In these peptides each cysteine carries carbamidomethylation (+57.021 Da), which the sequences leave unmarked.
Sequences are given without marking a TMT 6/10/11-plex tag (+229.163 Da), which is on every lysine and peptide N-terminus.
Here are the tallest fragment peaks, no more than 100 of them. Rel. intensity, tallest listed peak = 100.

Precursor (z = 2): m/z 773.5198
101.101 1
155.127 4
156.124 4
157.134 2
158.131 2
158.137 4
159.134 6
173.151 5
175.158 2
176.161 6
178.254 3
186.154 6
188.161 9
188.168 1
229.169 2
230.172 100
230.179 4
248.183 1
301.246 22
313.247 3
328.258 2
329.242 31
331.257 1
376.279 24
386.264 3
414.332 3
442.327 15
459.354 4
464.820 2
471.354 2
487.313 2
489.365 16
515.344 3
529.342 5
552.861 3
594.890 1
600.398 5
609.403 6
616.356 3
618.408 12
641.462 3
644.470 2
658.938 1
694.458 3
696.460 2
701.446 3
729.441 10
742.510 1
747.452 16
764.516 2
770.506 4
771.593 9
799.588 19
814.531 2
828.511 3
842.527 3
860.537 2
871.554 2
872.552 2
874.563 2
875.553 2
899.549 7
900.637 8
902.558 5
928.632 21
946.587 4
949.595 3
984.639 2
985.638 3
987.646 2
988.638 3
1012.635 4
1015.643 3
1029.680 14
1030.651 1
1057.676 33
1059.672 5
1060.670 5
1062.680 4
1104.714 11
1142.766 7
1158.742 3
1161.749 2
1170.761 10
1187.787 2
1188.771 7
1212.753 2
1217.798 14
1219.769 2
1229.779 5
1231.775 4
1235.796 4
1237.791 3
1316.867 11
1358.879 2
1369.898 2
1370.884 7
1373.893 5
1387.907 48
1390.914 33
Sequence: VLKEEIK
Certainty: 99%
Modifications: only the fixed ones
Elemental formula: C63[13C]12H131N12[15N]3O18
Monoisotopic mass: 1545.0110 Da
Bond coverage: 6 of 6
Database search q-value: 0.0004
Neutral mass: 1545.025 Da
Residues the ladder does not order: none
Labelled peaks: 230.17 cleaved tag | 301.25 a1+ | 329.24 b1+ | 376.28 y1+ | 414.33 a2+ | 442.33 b2+ | 464.82 b4++ | 471.35 y2-H2O+ | 489.37 y2+ | 529.34 b5++ | 552.86 y5++ | 600.40 y3-H2O+ | 609.40 y6++ | 616.36 internal KEE | 618.41 y3+ | 729.44 y4-H2O+ | 747.45 y4+ | 764.52 prec-H2O++ | 771.59 a3+ | 799.59 b3+ | 900.64 a4+ | 928.63 b4+ | 1029.68 a5+ | 1057.68 b5+ | 1104.71 y5+ | 1142.77 a6+ | 1170.76 b6+ | 1217.80 y6+

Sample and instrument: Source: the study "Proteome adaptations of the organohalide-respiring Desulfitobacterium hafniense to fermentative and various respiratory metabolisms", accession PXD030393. The sample was sourced from Desulfitobacterium hafniense DCB-2. Recorded for this sample: strain: DCB-2; material: cells; extract: OFF-Gel peptide fraction; fraction: 07. Proteins were digested with trypsin. The measurements used Orbitrap Fusion Lumos as the mass spectrometer and HCD for fragmentation.